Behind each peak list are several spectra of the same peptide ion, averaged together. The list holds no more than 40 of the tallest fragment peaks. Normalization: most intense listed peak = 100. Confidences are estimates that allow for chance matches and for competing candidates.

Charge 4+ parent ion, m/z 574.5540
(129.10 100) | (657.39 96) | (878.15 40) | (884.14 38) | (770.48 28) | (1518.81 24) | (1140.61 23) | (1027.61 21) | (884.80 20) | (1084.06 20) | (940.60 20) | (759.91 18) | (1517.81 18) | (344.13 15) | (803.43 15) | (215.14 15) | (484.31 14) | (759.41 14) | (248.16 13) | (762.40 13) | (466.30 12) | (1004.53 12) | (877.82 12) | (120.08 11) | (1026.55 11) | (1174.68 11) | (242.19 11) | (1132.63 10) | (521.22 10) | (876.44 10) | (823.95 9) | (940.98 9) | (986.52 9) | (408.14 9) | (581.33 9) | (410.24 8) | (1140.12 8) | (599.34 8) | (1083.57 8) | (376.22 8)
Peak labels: 120.08 [Imm-F], 129.10 [y1-H2O], 248.16 [y2], 376.22 [y3], 408.14 [DYE internal], 410.24 [PALQ internal], 521.22 [b4], 657.39 [y6], 762.40 [b6], 770.48 [y7], 1027.61 [y10], 1174.68 [y11]
Candidate: LDYELKPM(ox)DFSGIIPALQTK (confidence 0.90)
Chemical formula: C105H167N23O32S | Matched intensity: 43% | Bond coverage: 8 of 19 | Protein: Glutamine-binding periplasmic protein (glnH, P0AEQ3) | Taxon: Escherichia coli | Order not fixed by the main ion series: L1-E4, L5-K6, P7-D9, S11-I13, P15-L17, T19-K20

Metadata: Sample from Escherichia coli. Which fragmentation method? HCD.